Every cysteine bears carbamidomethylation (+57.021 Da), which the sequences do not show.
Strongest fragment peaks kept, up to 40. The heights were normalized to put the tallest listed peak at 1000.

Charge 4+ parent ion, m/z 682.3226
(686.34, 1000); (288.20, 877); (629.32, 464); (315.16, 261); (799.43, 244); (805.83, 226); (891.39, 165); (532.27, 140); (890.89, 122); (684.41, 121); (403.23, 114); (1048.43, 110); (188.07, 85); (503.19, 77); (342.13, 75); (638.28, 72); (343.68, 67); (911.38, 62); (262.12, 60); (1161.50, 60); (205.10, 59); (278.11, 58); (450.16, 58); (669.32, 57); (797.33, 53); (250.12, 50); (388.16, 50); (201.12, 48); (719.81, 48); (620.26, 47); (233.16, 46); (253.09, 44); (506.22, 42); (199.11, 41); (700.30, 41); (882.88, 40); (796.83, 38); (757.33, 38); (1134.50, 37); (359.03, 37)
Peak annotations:
205.10 int GF
250.12 int NY-CO
253.09 int HD
262.12 int FN
278.11 int NY
288.20 y2
315.16 y5²⁺
342.13 int PED
343.68 y6²⁺
388.16 b3
403.23 y3
450.16 int NYGD
503.19 b4
532.27 y4
629.32 y5
638.28 b10²⁺
669.32 y6-NH3
686.34 y6
719.81 b11²⁺
796.83 b13-H2O²⁺
797.33 b13-NH3²⁺
799.43 y7
805.83 b13²⁺
890.89 b15²⁺
891.39 b15²⁺ 13C
1048.43 b8
1161.50 b9
Call: YSHDFNFHINYGDLGFLGPEDLR
Certainty: 99%
Chemical formula: C126H172N32O37
Calculated mass: 2725.2561 Da
Intensity explained: 87%
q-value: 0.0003
Order not shown by the fragments: Y1-H3, F5-H8, G12-D13, L14-G15, L22-R23

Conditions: Taxonomy: Homo sapiens. The sample: run type: fraction series; strain: 143B osteosarcoma-derived cybrid; genotype: lacking mitochondrial MT-CO1 (Cox1); extract: blue-native gel slice, in-gel tryptic digest; fraction: 32. Proteolytic enzyme: trypsin. Instrument and fragmentation method: Q Exactive, HCD.